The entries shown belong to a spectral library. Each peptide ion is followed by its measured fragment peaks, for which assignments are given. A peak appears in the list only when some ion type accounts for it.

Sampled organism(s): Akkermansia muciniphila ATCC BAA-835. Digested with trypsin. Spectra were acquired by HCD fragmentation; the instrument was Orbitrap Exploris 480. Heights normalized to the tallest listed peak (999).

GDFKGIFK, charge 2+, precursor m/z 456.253
120.08=802 [immonium F];
129.10=999 [y1-H2O];
130.09=304 [y1-NH3];
143.12=64 [int GI-CO];
145.06=67 [a2];
147.11=466 [y1];
171.11=43 [int GI];
173.06=113 [b2];
276.17=166 [y2-H2O];
294.18=297 [y2];
296.69=44 [y5++];
299.21=33 [int KGI];
370.23=655 [y6++];
407.26=35 [y3];
427.74=131 [y7++];
430.21=37 [b4-H2O];
446.28=120 [y4-H2O];
447.25=60 [precursor-H2O++];
448.22=35 [b4];
464.29=622 [y4];
487.23=66 [b5-H2O];
505.24=123 [b5];
590.33=105 [a6];
592.38=404 [y5];
618.32=241 [b6];
737.40=57 [a7];
739.45=234 [y6];
765.40=105 [b7]
Match confidence: 99%

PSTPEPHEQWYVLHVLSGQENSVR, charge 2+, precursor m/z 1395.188
175.12=219 [y1];
235.12=39 [int PH];
268.13=40 [b3-H2O];
361.22=47 [y3];
475.26=131 [y4];
512.23=96 [b5];
604.31=53 [y5];
746.34=112 [b7];
789.39=140 [y7];
847.40=40 [a8];
875.39=161 [b8];
876.41=357 [y8];
989.50=383 [y9];
1003.45=166 [b9];
1088.57=260 [y10];
1131.06=76 [y19-NH3++];
1139.57=634 [y19++];
1140.08=999 [y19++ isotope];
1189.53=110 [b10];
1225.63=363 [y11];
1252.62=351 [y21++];
1253.12=683 [y21++ isotope];
1294.16=48 [y22-H2O++];
1294.64=111 [y22-NH3++];
1338.71=295 [y12];
1346.67=54 [y23++];
1352.59=130 [b11];
1386.20=198 [precursor-H2O++];
1386.68=777 [precursor-NH3++];
1437.78=114 [y13];
1451.66=145 [b12];
1564.73=130 [b13];
1600.86=113 [y14];
1701.81=50 [b14];
1800.89=57 [b15];
1914.99=90 [y16]
Match confidence: 99%

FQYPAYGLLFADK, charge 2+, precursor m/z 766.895
120.08=641 [immonium F];
129.10=324 [y1-H2O];
136.08=220 [immonium Y];
141.10=39 [int PA-CO];
147.11=45 [y1];
169.10=69 [int PA];
248.14=49 [a2];
259.11=191 [b2-NH3];
261.12=33 [int YP];
262.14=30 [y2];
276.13=999 [b2];
332.16=65 [int YPA];
333.18=58 [y3];
389.18=31 [int QYP];
439.20=136 [b3];
480.24=111 [y4];
502.26=104 [int PAYGL];
547.80=180 [y10++];
593.33=100 [y5];
629.33=106 [y11++];
763.43=200 [y7];
926.50=205 [y8];
997.53=159 [y9];
1094.59=946 [y10];
1257.65=343 [y11]
Match confidence: 99%

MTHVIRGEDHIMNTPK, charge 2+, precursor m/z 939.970
110.07=92 [immonium H];
129.10=74 [y1-H2O];
147.11=69 [y1];
226.15=97 [y2-H2O];
244.17=535 [y2];
345.21=185 [y3];
370.15=92 [b3];
441.24=74 [y4-H2O];
459.26=172 [y4];
469.22=106 [b4];
582.30=47 [b5];
588.78=435 [b10++];
590.29=281 [y5];
645.32=214 [b11++];
703.38=90 [y6];
710.84=145 [b12++];
711.35=161 [b12++ isotope];
738.41=101 [b6];
767.87=371 [b13++];
768.37=384 [b13++ isotope];
809.39=289 [b14-H2O++];
809.89=363 [b14-H2O++ isotope];
818.39=354 [b14++];
818.89=465 [b14++ isotope];
840.44=308 [y7];
924.47=84 [b8];
930.97=452 [precursor-H2O++];
931.46=999 [precursor-NH3++];
1039.50=581 [b9];
1141.52=44 [y10];
1176.56=170 [b10];
1261.64=105 [a11];
1289.64=199 [b11];
1393.69=48 [y12-NH3];
1420.68=126 [b12];
1421.68=144 [b12 isotope];
1534.72=90 [b13];
1535.73=108 [b13 isotope];
1617.75=59 [b14-H2O]
Match confidence: 99%

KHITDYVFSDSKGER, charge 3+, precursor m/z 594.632
110.07=301 [immonium H];
120.08=521 [immonium F];
136.08=248 [immonium Y];
175.12=140 [y1];
288.66=201 [y5++];
361.18=228 [y3];
389.69=160 [y7++];
463.22=309 [y8++];
551.93=548 [y14+++];
576.31=355 [y5];
691.33=291 [y6];
702.33=277 [y12++];
758.38=340 [b6];
758.87=263 [y13++];
759.37=328 [y13++ isotope];
778.37=862 [y7];
827.40=172 [y14++];
857.45=325 [b7];
925.44=999 [y8];
1024.51=168 [y9]
Match confidence: 99%